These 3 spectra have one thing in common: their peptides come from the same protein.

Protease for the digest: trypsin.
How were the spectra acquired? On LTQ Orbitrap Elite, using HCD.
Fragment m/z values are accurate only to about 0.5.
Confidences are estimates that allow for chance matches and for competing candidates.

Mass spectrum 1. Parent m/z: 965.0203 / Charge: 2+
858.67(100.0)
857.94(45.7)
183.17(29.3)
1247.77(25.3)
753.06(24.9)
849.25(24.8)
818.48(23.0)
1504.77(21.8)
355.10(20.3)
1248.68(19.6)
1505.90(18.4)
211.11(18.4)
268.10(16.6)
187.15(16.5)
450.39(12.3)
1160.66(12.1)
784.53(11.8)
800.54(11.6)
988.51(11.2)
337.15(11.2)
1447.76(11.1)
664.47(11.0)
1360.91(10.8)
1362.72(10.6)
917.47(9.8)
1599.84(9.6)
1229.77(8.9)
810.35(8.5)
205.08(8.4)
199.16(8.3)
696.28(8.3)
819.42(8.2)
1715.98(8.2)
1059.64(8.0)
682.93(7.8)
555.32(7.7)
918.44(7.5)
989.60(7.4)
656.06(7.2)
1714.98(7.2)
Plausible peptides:
  TIPIGSISTAAVHEYLEK (99%)
Fragment ions: 818.48 y6 | 917.47 y7 | 988.51 y8 | 1059.64 y9 | 1160.66 y10 | 1247.77 y11 | 1360.91 y12 | 1447.76 y13 | 1504.77 y14 | 753.06 y14²⁺ | 1714.98 y16 | 857.94 y16²⁺ | 1599.84 y15-H2O | 664.47 b7-H2O | 187.15 a2 | 800.54 y15-H2O²⁺ or y6-H2O | 819.42 y6+i | 989.60 y8+i | 1505.90 y14+i | 1715.98 y16+i

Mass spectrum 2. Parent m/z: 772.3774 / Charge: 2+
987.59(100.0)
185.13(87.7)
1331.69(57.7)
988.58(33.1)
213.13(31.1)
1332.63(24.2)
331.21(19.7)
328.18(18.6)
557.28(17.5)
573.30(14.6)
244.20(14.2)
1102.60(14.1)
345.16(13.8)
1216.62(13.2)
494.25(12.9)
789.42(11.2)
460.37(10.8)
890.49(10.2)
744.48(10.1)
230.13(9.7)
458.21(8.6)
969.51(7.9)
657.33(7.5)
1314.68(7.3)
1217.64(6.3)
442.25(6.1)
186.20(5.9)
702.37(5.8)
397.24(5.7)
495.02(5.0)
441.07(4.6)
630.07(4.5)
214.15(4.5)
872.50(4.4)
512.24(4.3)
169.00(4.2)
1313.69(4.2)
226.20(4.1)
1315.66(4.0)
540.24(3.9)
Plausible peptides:
  VIDNDPTSELESPK (99%)
Fragment ions: 244.20 y2 | 331.21 y3 | 460.37 y4 | 573.30 y5 | 702.37 y6 | 789.42 y7 | 890.49 y8 | 987.59 y9 | 494.25 y9²⁺ | 1102.60 y10 | 1216.62 y11 | 1331.69 y12 | 213.13 b2 | 328.18 b3 | 557.28 b5 | 226.20 y2-H2O | 872.50 y8-H2O | 969.51 y9-H2O | 1313.69 y12-H2O | 1314.68 y12-NH3 | 657.33 y12-H2O²⁺ | 540.24 b5-NH3 | 185.13 a2 | 988.58 y9+i | 1217.64 y11+i | 1315.66 y12-NH3+i | 1332.63 y12+i

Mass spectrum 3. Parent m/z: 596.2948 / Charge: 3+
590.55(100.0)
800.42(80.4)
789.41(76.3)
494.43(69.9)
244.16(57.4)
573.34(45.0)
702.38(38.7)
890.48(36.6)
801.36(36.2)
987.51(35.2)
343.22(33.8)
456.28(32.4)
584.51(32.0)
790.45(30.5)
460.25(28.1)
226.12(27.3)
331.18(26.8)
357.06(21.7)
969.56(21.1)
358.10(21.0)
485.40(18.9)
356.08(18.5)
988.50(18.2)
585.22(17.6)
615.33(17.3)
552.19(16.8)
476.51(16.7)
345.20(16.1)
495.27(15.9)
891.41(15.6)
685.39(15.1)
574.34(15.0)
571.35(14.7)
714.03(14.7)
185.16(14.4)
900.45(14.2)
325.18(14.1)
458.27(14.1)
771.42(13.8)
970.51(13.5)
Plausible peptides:
  DKVIDNDPTSELESPK (99%)
Fragment ions: 331.18 y3 | 460.25 y4 | 573.34 y5 | 702.38 y6 | 789.41 y7 | 890.48 y8 | 987.51 y9 | 494.43 y9²⁺ | 343.22 b3 | 456.28 b4 | 571.35 b5 | 685.39 b6 | 800.42 b7 | 771.42 y7-H2O | 485.40 y9-H2O²⁺ | 714.03 y13-H2O²⁺ | 325.18 b3-H2O | 226.12 b2-H2O or y2-H2O | 244.16 y2 or b2 | 552.19 y10²⁺ or y15-H2O³⁺ | 590.55 precursor-H2O³⁺ | 574.34 y5+i | 790.45 y7+i | 801.36 b7+i | 891.41 y8+i | 988.50 y9+i

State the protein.
Tyrosine recombinase XerC (xerC, B8I2V9, Ruminiclostridium cellulolyticum).

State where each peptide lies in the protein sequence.
DKVIDNDPTSELESPK (87-102), VIDNDPTSELESPK (89-102), TIPIGSISTAAVHEYLEK (175-192).

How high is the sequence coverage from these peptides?
Coverage: 34 of 294 residues, 12%.